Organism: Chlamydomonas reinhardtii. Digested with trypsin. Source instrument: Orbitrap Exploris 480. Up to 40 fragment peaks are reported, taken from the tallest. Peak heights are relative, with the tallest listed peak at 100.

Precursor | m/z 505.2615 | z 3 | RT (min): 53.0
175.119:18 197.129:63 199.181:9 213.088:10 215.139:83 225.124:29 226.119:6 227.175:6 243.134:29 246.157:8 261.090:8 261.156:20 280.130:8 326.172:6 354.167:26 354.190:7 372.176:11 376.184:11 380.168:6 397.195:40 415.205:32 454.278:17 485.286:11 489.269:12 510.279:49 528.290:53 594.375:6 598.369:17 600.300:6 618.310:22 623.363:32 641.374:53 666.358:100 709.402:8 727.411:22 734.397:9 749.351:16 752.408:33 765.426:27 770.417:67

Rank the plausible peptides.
{"RPLSPDVMEIDNK": "confident, 99%"}

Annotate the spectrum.
* 666.36 = b6
* 765.43 = b7
* 618.31 = y5
* 261.16 = y2
* 175.12 = b3-H2O++
* 454.28 = b4
* 749.35 = y6
* 489.27 = y4
* 376.18 = y3
* 600.30 = y5-H2O